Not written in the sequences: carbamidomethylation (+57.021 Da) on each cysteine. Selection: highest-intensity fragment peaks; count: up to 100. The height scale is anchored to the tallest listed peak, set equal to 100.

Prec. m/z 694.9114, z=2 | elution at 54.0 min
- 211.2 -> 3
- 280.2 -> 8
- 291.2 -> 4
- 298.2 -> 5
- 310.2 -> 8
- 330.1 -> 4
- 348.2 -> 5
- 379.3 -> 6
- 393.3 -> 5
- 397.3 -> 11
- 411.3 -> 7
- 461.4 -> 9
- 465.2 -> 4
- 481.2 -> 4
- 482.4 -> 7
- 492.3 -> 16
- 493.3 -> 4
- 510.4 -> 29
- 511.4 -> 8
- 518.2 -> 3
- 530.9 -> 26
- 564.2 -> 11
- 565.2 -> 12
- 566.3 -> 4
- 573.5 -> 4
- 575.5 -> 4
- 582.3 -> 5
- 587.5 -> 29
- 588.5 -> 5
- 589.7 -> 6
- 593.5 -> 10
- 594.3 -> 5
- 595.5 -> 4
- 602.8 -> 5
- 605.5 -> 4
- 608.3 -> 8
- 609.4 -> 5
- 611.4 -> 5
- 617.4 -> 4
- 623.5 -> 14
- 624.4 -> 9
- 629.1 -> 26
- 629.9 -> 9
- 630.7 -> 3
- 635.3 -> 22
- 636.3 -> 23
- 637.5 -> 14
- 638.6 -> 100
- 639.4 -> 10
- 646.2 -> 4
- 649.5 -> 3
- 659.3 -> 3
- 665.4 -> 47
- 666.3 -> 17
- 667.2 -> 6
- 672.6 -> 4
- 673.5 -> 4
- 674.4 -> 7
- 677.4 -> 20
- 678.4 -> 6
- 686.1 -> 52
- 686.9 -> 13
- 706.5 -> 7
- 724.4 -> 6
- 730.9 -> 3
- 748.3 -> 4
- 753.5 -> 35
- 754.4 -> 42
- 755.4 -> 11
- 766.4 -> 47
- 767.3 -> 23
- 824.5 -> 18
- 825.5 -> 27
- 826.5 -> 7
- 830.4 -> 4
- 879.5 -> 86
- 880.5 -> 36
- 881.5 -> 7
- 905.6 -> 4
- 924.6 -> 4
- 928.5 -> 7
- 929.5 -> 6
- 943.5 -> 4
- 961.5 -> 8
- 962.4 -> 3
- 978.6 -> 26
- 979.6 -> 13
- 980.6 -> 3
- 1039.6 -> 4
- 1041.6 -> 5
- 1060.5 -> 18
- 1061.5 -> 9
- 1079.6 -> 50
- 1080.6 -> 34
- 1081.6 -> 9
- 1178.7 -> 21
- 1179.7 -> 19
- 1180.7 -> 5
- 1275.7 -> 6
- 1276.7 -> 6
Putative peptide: IPVTVITGFLGSGK
Probability correct: 70%
Competing matches: LPVTVITGFLGSGK, probability 30%
Measured neutral mass: 1387.808 Da
Explained peaks for the leading candidate:
* 211.2 = b2+
* 291.2 = y3+
* 310.2 = b3+
* 330.1 = y4-H2O+
* 348.2 = y4+
* 393.3 = b4-H2O+
* 411.3 = b4+
* 461.4 = y5+
* 482.4 = a5+
* 492.3 = b5-H2O+
* 510.4 = b5+
* 511.4 = b5+ isotope
* 605.5 = b6-H2O+
* 608.3 = y6+
* 623.5 = b6+
* 638.6 = y13++
* 665.4 = y7+
* 666.3 = y7+ isotope
* 686.1 = prec-H2O++
* 706.5 = b7-H2O+
* 724.4 = b7+
* 766.4 = y8+
* 767.3 = y8+ isotope
* 879.5 = y9+
* 880.5 = y9+ isotope
* 928.5 = b9+
* 961.5 = y10-NH3+
* 962.4 = y10-NH3+ isotope
* 978.6 = y10+
* 979.6 = y10+ isotope
* 1041.6 = b10+
* 1079.6 = y11+
* 1080.6 = y11+ isotope
* 1178.7 = y12+
* 1179.7 = y12+ isotope
* 1275.7 = y13+
* 1276.7 = y13+ isotope

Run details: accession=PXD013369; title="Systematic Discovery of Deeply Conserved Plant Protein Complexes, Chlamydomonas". The specimen is from Chlamydomonas reinhardtii. Conditions of this sample: run type: fraction series; material: whole cells; fraction: 50. Proteins were proteolysed with trypsin. Note that fragmentation was by CID. Fragment masses are of low resolution, good to about 0.5 m/z.